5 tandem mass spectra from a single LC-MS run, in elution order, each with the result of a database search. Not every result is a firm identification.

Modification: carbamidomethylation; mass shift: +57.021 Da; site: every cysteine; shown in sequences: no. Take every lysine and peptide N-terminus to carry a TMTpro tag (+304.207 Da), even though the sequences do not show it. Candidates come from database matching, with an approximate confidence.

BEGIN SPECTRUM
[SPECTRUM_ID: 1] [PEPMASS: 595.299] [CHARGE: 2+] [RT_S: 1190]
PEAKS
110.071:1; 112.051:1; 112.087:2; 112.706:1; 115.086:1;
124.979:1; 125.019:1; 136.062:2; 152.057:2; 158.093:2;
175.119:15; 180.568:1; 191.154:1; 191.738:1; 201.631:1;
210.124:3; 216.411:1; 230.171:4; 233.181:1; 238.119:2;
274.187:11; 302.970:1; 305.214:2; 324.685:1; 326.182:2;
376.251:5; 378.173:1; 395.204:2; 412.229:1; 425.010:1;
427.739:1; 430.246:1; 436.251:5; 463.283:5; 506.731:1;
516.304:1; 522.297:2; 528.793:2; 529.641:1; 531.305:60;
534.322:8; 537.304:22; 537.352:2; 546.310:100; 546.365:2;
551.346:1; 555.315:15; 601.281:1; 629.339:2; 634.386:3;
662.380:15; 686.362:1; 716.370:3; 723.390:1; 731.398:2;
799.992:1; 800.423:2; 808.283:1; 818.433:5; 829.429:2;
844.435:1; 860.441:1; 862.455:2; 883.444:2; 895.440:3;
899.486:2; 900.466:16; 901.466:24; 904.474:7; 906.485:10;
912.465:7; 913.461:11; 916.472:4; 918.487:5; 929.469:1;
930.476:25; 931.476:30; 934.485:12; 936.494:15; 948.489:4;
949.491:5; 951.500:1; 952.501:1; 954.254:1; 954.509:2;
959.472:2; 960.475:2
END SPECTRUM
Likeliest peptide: ASAQSS(ph)VR
P(correct): 0.50
Close rivals: ASAQS(ph)SVR [0.45]
Peak assignments (top candidate):
| m/z | ion |
|---|---|
| 112.087 | imm(R-NH3) |
| 158.093 | y(1)-NH3 |
| 175.119 | y(1) |
| 274.187 | y(2) |
| 305.214 | whole tag |
| 376.251 | b(1) |
| 430.246 | y(4)-H3PO4 |
| 463.283 | b(2) |
| 534.322 | b(3) |
| 546.310 | parent-H3PO4²⁺ |
| 629.339 | y(6)-H3PO4 |
| 634.386 | a(4) |
| 662.380 | b(4) |
| 716.370 | y(7)-H3PO4 |
| 731.398 | b(5)-H2O |
| 818.433 | b(6)-H3PO4 |

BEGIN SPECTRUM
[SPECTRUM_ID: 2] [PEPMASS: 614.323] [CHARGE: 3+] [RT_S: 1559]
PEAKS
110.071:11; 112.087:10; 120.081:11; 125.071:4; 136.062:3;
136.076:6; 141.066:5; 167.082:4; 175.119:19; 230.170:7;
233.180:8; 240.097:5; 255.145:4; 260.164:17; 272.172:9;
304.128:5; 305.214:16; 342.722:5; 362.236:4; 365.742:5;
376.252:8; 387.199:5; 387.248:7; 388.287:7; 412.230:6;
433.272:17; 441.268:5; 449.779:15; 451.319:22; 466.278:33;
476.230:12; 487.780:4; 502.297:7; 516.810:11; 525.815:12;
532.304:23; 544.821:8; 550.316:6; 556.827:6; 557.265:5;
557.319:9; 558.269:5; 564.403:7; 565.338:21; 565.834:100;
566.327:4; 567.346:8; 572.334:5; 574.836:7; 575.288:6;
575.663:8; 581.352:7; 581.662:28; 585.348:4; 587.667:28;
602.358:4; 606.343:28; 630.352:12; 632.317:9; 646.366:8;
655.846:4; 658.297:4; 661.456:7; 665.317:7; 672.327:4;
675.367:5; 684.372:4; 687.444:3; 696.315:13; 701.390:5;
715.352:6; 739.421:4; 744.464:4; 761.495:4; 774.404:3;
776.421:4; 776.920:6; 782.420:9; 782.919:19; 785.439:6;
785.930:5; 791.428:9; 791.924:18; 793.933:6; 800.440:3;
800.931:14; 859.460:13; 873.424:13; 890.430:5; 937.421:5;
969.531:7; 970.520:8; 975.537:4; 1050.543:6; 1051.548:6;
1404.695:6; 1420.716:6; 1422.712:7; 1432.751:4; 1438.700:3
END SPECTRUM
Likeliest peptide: ASS(ph)PSEHGPRK
P(correct): 0.80
Close rivals: AS(ph)SPSEHGPRK [0.10]; ASSPS(ph)EHGPRK [0.05]
Peak assignments (top candidate):
| m/z | ion |
|---|---|
| 110.071 | imm(H) |
| 112.087 | imm(R-NH3) |
| 305.214 | whole tag |
| 376.252 | b(1) |
| 441.268 | y(5)-NH3²⁺ |
| 449.779 | y(5)²⁺ |
| 451.319 | y(1) |
| 532.304 | b(3)-H3PO4 |
| 581.662 | parent-H3PO4³⁺ |
| 606.343 | y(8)²⁺ |
| 684.372 | y(10)-H3PO4²⁺ |
| 687.444 | y(3)-NH3 |
| 744.464 | y(4)-NH3 |
| 761.495 | y(4) |

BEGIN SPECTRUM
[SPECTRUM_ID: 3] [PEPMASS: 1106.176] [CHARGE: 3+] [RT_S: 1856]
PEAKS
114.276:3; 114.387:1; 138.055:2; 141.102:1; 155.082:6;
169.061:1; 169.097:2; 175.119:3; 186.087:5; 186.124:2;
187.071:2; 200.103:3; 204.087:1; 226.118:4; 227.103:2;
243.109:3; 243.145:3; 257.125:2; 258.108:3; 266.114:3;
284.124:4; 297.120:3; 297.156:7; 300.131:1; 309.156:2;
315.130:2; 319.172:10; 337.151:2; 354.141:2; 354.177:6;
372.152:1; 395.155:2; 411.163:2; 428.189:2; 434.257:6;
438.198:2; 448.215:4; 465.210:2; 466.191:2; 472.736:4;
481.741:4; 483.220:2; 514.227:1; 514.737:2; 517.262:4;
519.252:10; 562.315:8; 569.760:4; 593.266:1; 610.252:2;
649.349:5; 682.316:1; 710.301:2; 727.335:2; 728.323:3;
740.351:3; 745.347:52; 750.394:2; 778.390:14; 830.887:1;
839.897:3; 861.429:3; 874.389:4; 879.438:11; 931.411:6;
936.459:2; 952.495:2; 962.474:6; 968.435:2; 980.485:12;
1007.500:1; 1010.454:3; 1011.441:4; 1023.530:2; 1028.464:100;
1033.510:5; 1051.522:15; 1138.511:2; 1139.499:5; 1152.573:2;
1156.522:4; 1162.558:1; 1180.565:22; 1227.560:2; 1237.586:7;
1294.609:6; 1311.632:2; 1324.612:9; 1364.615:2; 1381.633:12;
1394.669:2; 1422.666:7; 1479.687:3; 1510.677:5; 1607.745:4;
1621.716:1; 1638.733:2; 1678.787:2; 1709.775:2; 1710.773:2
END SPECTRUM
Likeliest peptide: EQSETTAEGGQGQAQEGPAQPGEPEAEGSR
P(correct): 0.99
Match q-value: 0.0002
Stretches of unproven order: P24-E25, G28-S29
Peak assignments:
| m/z | ion |
|---|---|
| 141.102 | PA-CO internal |
| 155.082 | GP internal |
| 169.061 | EG-H2O internal |
| 169.097 | PA internal |
| 175.119 | y(1) |
| 186.087 | GQ internal |
| 187.071 | EG internal |
| 200.103 | QA internal |
| 226.118 | QP internal |
| 227.103 | EP internal |
| 243.109 | GGQ internal |
| 257.125 | GQA internal |
| 258.108 | QE internal |
| 266.114 | EGP-H2O internal |
| 284.124 | EGP internal |
| 297.120 | QEG-H2O internal |
| 297.156 | PAQ internal |
| 300.131 | GGQG internal |
| 315.130 | QEG internal |
| 319.172 | y(3) |
| 354.177 | GPAQ internal |
| 372.152 | EGGQ internal |
| 434.257 | b(1) |
| 448.215 | y(4) |
| 514.737 | y(10)²⁺ |
| 519.252 | y(5) |
| 562.315 | b(2) |
| 569.760 | y(11)-H2O²⁺ |
| 649.349 | b(3) |
| 682.316 | y(14)-H2O²⁺ |
| 727.335 | y(7)-H2O |
| 728.323 | y(7)-NH3 |
| 745.347 | y(7) |
| 750.394 | a(4) |
| 778.390 | b(4) |
| 861.429 | b(5)-H2O |
| 874.389 | y(8) |
| 879.438 | b(5) |
| 931.411 | y(9) |
| 952.495 | a(6) |
| 962.474 | b(6)-H2O |
| 980.485 | b(6) |
| 1010.454 | y(10)-H2O |
| 1011.441 | y(10)-NH3 |
| 1023.530 | a(7) |
| 1028.464 | y(10) |
| 1033.510 | b(7)-H2O |
| 1051.522 | b(7) |
| 1138.511 | y(11)-H2O |
| 1139.499 | y(11)-NH3 |
| 1152.573 | a(8) |
| 1156.522 | y(11) |
| 1162.558 | b(8)-H2O |
| 1180.565 | b(8) |
| 1227.560 | y(12) |
| 1237.586 | b(9) |
| 1294.609 | b(10) |
| 1324.612 | y(13) |
| 1364.615 | y(14)-NH3 |
| 1381.633 | y(14) |
| 1394.669 | a(11) |
| 1422.666 | b(11) |
| 1479.687 | b(12) |
| 1510.677 | y(15) |
| 1607.745 | b(13) |
| 1621.716 | y(16)-NH3 |
| 1638.733 | y(16) |
| 1678.787 | b(14) |
| 1709.775 | y(17) |
| 1710.773 | y(17) M+1 |

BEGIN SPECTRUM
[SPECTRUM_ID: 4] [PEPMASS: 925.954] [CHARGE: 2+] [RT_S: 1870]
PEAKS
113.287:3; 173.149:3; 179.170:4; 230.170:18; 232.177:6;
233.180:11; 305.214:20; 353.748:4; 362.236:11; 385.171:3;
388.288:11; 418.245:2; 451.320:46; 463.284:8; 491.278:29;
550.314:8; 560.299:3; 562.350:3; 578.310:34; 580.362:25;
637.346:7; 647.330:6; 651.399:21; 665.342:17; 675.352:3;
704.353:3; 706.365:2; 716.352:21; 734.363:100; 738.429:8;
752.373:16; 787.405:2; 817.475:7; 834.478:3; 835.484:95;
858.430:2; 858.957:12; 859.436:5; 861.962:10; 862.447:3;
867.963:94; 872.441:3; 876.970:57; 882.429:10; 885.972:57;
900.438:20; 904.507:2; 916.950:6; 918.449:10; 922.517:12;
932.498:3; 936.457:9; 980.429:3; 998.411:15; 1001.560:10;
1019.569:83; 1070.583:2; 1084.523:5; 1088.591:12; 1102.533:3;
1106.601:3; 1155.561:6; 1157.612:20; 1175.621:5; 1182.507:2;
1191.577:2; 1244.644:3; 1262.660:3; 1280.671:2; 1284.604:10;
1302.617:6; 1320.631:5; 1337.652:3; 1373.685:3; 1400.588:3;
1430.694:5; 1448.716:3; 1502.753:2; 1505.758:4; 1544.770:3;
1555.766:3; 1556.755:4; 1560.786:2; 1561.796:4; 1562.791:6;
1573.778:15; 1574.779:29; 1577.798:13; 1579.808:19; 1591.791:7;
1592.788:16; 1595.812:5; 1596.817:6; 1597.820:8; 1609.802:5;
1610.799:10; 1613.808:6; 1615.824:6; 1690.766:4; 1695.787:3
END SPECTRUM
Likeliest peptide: GESSS(ph)PSPSAEK
P(correct): 0.98
Stretches of unproven order: none
Peak assignments:
| m/z | ion |
|---|---|
| 305.214 | whole tag |
| 362.236 | b(1) |
| 385.171 | PSAE internal |
| 451.320 | y(1) |
| 463.284 | a(2) |
| 491.278 | b(2) |
| 550.314 | a(3) |
| 560.299 | b(3)-H2O |
| 562.350 | y(2)-H2O |
| 578.310 | b(3) |
| 580.362 | y(2) |
| 637.346 | a(4) |
| 647.330 | b(4)-H2O |
| 651.399 | y(3) |
| 665.342 | b(4) |
| 734.363 | b(5)-H3PO4 |
| 738.429 | y(4) |
| 817.475 | y(5)-H2O |
| 835.484 | y(5) |
| 876.970 | parent-H3PO4²⁺ |
| 904.507 | y(6)-H2O |
| 916.950 | parent-H2O²⁺ |
| 918.449 | b(7)-H3PO4 |
| 922.517 | y(6) |
| 998.411 | b(7)-H2O |
| 1001.560 | y(7)-H2O |
| 1019.569 | y(7) |
| 1088.591 | y(8)-H3PO4 |
| 1102.533 | b(9)-H3PO4 |
| 1175.621 | y(9)-H3PO4 |
| 1182.507 | b(9)-H2O |
| 1262.660 | y(10)-H3PO4 |
| 1302.617 | b(11)-H3PO4 |
| 1400.588 | b(11) |

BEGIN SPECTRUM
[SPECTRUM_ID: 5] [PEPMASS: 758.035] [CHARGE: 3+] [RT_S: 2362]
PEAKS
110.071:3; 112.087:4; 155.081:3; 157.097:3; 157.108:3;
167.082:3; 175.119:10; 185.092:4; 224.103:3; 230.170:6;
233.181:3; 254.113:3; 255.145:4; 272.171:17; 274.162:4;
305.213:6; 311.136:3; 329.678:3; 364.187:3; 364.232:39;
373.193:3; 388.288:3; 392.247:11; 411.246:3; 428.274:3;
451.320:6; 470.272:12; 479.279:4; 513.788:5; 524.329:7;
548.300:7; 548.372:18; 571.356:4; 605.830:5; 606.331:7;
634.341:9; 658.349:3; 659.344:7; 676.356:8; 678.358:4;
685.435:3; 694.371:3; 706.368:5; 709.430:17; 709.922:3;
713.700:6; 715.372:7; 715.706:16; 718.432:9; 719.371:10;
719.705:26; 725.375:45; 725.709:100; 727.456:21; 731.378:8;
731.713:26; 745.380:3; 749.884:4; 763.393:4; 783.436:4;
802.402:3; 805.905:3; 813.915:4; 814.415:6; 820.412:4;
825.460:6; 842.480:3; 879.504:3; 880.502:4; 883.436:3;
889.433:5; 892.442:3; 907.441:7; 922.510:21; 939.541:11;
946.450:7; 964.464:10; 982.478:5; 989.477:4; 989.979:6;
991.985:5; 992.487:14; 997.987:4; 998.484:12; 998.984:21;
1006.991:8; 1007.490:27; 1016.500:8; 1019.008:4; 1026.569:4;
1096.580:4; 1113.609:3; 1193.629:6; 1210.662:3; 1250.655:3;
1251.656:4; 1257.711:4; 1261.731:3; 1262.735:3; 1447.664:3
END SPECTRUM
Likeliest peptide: SSS(ph)QSGSGPSSPDSVLRPR
P(correct): 0.85
Close rivals: SSSQS(ph)GSGPSSPDSVLRPR [0.10]
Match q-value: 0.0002
Stretches of unproven order: G6-S7, S14-L16
Peak assignments (top candidate):
| m/z | ion |
|---|---|
| 112.087 | imm(R-NH3) |
| 157.108 | y(1)-H2O |
| 175.119 | y(1) |
| 255.145 | y(2)-NH3 |
| 272.171 | y(2) |
| 305.213 | whole tag |
| 364.232 | y(6)²⁺ |
| 392.247 | b(1) |
| 411.246 | y(3)-NH3 |
| 428.274 | y(3) |
| 470.272 | y(8)²⁺ |
| 479.279 | b(2) |
| 513.788 | y(9)²⁺ |
| 524.329 | y(4)-NH3 |
| 548.300 | b(3)-H3PO4 |
| 605.830 | y(11)²⁺ |
| 606.331 | y(11)²⁺ M+1 |
| 634.341 | y(12)²⁺ |
| 676.356 | b(4)-H3PO4 |
| 706.368 | y(14)²⁺ |
| 725.375 | parent-H3PO4³⁺ |
| 725.709 | parent-H3PO4³⁺ M+1 |
| 727.456 | y(6) |
| 749.884 | y(15)²⁺ |
| 763.393 | b(5)-H3PO4 |
| 813.915 | y(16)²⁺ |
| 814.415 | y(16)²⁺ M+1 |
| 820.412 | b(6)-H3PO4 |
| 825.460 | y(7)-NH3 |
| 842.480 | y(7) |
| 907.441 | b(7)-H3PO4 |
| 922.510 | y(8)-NH3 |
| 939.541 | y(8) |
| 964.464 | b(8)-H3PO4 |
| 1026.569 | y(9) |
| 1096.580 | y(10)-NH3 |
| 1113.609 | y(10) |
| 1193.629 | y(11)-NH3 |
| 1210.662 | y(11) |
| 1250.655 | y(12)-NH3 |
| 1251.656 | y(12)-NH3 M+1 |
| 1447.664 | b(13)-H3PO4 |

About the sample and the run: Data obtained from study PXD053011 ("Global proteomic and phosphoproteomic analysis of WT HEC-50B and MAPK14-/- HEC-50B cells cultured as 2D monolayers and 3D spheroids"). This sample is of Homo sapiens origin. Protease used: trypsin. The measurements used Orbitrap Exploris 480 as the mass spectrometer and HCD for fragmentation.